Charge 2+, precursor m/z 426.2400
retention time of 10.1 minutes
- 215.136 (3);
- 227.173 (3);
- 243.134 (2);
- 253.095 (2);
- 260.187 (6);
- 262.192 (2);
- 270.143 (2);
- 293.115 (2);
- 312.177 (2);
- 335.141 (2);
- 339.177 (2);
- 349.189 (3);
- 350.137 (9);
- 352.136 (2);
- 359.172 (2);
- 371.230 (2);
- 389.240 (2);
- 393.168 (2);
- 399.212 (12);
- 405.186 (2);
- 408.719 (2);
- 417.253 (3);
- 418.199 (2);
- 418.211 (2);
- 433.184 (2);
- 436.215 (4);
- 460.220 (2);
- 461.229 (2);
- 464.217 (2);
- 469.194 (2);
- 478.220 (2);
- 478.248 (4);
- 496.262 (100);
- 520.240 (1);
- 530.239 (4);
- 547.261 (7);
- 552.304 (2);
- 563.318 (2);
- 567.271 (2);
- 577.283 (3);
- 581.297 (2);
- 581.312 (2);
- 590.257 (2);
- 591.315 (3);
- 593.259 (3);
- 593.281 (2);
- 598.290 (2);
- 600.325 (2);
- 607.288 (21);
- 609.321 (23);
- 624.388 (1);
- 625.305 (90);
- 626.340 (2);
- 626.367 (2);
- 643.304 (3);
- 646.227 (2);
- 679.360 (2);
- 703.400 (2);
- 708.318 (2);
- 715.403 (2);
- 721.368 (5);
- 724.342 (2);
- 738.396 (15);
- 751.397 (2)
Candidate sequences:
1. LLEPSHR: near certain
Modified residues: none
Calculated mass: 850.4661 Da
Matched intensity: 62%
Cleavages seen: 5 of 6
Neutral mass: 850.465 Da
Residues the ladder does not order: H6-R7
Annotation: [(227.173, "b2"), (243.134, "int. LE"), (312.177, "y2"), (399.212, "y3"), (478.248, "y4-H2O"), (496.262, "y4"), (607.288, "y5-H2O"), (625.305, "y5"), (721.368, "y6-NH3"), (738.396, "y6")]
Another precursor seems to contribute: DKGYELK (2+, m/z 426.73): y3 389.240, b4 464.217, y4 552.304, b5 593.259, y5 609.321

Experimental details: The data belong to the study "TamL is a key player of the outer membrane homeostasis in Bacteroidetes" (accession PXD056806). Biological source: Flavobacterium johnsoniae. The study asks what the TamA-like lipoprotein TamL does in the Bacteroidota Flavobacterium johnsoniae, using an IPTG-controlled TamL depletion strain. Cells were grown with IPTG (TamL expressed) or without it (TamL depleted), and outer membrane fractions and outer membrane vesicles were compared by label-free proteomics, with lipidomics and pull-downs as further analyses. Sample conditions: medium: CYE medium. The proteins were cleaved with trypsin. Acquisition was done on timsTOF Pro.